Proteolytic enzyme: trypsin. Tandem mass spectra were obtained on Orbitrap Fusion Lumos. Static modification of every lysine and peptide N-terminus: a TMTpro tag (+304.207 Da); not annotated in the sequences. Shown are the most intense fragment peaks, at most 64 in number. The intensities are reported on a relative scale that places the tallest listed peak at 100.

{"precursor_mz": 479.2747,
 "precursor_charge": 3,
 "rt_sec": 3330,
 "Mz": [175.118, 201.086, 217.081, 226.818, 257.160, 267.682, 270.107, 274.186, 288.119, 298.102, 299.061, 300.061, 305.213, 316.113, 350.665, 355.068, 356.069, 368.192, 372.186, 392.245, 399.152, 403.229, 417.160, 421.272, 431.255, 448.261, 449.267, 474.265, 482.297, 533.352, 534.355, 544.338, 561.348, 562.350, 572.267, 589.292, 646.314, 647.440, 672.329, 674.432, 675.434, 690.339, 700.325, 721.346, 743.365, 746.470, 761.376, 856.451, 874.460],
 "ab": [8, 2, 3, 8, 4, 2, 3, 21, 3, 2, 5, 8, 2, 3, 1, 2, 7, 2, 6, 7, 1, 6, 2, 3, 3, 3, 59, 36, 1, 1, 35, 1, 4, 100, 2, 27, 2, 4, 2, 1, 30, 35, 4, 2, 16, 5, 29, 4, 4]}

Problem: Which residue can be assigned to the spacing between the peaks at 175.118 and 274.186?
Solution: The two peaks differ by 99.068; this matches valine (V), residue mass 99.068.

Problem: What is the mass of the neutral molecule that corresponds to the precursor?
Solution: With 1.00728 as the proton mass, (m/z − 1.00728) × 3 = 1434.802 Da.

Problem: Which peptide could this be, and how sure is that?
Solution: {"SGILATDAEVR": "almost certain"}

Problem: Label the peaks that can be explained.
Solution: 175.118 (y1), 201.086 (int AE), 217.081 (int TD), 257.160 (y2-17), 270.107 (int ATD-18), 274.186 (y2), 288.119 (int ATD), 298.102 (int DAE-18), 305.213 (whole tag), 316.113 (int DAE), 372.186 (y7-18(2+)), 392.245 (b1), 403.229 (y3), 417.160 (int TDAE), 421.272 (a2), 431.255 (b2-18), 449.267 (b2), 474.265 (y4), 534.355 (a3), 544.338 (b3-18), 562.350 (b3), 572.267 (y5-17), 589.292 (y5), 647.440 (a4), 672.329 (y6-18), 675.434 (b4), 690.339 (y6), 743.365 (y7-18), 746.470 (b5), 761.376 (y7), 856.451 (y8-18), 874.460 (y8)